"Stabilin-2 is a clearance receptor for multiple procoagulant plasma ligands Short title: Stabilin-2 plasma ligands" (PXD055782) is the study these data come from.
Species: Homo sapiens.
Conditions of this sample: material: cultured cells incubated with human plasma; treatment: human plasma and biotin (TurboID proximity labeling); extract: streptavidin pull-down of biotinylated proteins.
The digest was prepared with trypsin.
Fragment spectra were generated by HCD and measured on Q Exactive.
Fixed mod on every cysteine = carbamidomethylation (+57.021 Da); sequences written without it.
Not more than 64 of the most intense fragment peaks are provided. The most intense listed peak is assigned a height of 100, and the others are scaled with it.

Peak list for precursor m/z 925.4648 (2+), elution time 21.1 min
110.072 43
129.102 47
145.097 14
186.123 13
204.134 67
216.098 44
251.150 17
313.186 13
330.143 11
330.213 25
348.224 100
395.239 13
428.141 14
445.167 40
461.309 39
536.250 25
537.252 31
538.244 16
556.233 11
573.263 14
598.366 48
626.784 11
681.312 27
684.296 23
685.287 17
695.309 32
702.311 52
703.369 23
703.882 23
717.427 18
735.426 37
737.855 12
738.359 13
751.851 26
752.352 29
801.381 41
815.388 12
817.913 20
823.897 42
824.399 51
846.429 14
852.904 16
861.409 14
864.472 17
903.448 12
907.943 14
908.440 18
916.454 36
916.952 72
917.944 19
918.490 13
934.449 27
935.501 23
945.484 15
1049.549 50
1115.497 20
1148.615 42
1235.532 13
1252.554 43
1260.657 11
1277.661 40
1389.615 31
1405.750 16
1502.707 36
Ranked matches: no reliable match
Precursor neutral mass: 1848.915 Da